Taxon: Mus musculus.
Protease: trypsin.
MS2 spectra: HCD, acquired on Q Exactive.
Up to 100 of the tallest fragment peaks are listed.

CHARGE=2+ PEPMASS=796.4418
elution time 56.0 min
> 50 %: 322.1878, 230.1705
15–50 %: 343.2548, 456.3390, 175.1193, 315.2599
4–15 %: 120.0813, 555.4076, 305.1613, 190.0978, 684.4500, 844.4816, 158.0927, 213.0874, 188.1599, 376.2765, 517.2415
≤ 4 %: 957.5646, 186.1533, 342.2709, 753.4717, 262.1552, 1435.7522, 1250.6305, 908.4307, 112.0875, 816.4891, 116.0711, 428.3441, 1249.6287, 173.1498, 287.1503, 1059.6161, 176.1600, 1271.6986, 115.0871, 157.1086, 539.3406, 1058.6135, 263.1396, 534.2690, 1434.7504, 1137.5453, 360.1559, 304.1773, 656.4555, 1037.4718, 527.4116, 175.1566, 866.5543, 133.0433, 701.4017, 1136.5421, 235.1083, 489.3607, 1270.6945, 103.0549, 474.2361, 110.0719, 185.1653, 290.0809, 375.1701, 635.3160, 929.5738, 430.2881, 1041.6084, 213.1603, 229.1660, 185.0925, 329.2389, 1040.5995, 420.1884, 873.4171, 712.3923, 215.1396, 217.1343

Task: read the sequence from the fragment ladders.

Precursor m/z 796.4418 at 2+ works out to 1590.869 Da neutral mass.

y ladder as read from the C-terminus, with water plus a proton (19.018) as the base:
y1 175.1193: +156.1015 = R
y2 322.1878: +147.0685 = F
y4 534.2690: +212.0812 = a gap that fits D + P (order open)
y5 635.3160: +101.0470 = T
y7 908.4307: +273.1147 = a gap that fits C(+57.02) + L/I, or S + W (order open)
y8 1037.4718: +129.0411 = E
y9 1136.5421: +99.0703 = V
y10 1249.6287: +113.0866 = L/I
From: last y ion; to: whole peptide (MH+); difference: 342.25 = L/I with the terminal +229.16

b ladder as read from the N-terminus, with a proton (1.007) as the base:
b1 343.2548: +342.2475 = L/I with the terminal +229.16
b2 456.3390: +113.0842 = L/I
b3 555.4076: +99.0686 = V
b4 684.4500: +129.0424 = E
b5 844.4816: +160.0316 = C(+57.02)
b6 957.5646: +113.0830 = L/I
b7 1058.6135: +101.0489 = T
b9 1270.6945: +212.0810 = a gap that fits D + P (order open)
Gap from the last b ion to MH+ - H2O: 303.17 = a gap that fits F + R (order open)

These singly charged ions give only part of the sequence: (tmt)-LLVEC(cam)LT[gap 212.0810]FR. Each L may be isoleucine.

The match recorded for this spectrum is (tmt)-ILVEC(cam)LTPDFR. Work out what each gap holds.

212.0810 Da is PD, whose residues add up to 212.080.
The peptide's calculated mass is 1590.864 Da.

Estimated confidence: firm, 99%
Assignments: 175.1193 (y1) | 322.1878 (y2) | 534.2690 (y4) | 635.3160 (y5) | 908.4307 (y7) | 1037.4718 (y8) | 1136.5421 (y9) | 1249.6287 (y10) | 343.2548 (b1) | 456.3390 (b2) | 555.4076 (b3) | 684.4500 (b4) | 844.4816 (b5) | 957.5646 (b6) | 1058.6135 (b7) | 1270.6945 (b9) | 157.1086 (y1-H2O) | 158.0927 (y1-NH3) | 304.1773 (y2-H2O) | 305.1613 (y2-NH3) | 420.1884 (y3-NH3) | 517.2415 (y4-NH3) | 1040.5995 (b7-H2O) | 315.2599 (a1) | 428.3441 (a2) | 527.4116 (a3) | 656.4555 (a4) | 816.4891 (a5) | 929.5738 (a6) | 185.0925 (internal-PD-CO) | 185.1653 (internal-LV-CO) | 213.0874 (internal-PD) | 213.1603 (internal-LV) | 215.1396 (internal-LT) | 290.0809 (internal-EC(cam)) | 360.1559 (internal-PDF) | 375.1701 (internal-C(cam)LT) | 112.0875 (R-NH3 immonium) | 120.0813 (F immonium) | 133.0433 (C(cam) immonium) | 230.1705 (intact tag) | 1041.6084 (b7-H2O iso1) | 1059.6161 (b7 iso1) | 1137.5453 (y9 iso1) | 1250.6305 (y10 iso1)